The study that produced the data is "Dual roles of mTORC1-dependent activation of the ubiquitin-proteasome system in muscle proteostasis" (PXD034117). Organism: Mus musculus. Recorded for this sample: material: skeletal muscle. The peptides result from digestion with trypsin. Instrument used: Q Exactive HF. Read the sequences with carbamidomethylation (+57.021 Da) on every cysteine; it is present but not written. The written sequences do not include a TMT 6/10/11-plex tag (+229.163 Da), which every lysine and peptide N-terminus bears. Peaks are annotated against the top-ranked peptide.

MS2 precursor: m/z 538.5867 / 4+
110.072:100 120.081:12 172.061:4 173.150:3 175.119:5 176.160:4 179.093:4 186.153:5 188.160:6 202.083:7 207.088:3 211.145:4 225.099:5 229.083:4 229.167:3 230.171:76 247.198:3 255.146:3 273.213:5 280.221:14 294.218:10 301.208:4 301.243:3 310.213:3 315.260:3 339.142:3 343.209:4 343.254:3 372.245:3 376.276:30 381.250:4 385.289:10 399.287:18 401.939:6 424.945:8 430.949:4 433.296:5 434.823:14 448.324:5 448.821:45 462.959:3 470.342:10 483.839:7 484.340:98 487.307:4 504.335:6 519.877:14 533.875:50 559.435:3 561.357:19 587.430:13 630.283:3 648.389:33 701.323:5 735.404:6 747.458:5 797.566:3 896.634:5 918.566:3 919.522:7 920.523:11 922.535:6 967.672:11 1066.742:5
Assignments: 110.072 imm H, 202.083 SN internal, 207.088 HS-H2O internal, 211.145 PL internal, 225.099 HS internal, 230.171 intact tag, 294.218 b1^2+, 310.213 PLV internal, 339.142 HSN internal, 376.276 y1, 381.250 PLVA internal, 399.287 b3^2+, 401.939 b7^3+, 430.949 b8^3+, 448.821 b4^2+, 484.340 b5^2+, 487.307 y2-NH3, 504.335 y2, 533.875 b6^2+, 559.435 a1, 561.357 y3, 587.430 b1, 648.389 y4, 747.458 y5, 797.566 b3, 896.634 b4, 967.672 b5, 1066.742 b6
Best match: KPLVAVHSNVSGQK
Est. probability: 0.99
Next best: nothing close
Mods: only the fixed ones
Elemental formula: C88[13C]12H170N23[15N]3O25
Monoisotopic mass: 2150.3144 Da
Explained intensity: 73%
Species: Mus musculus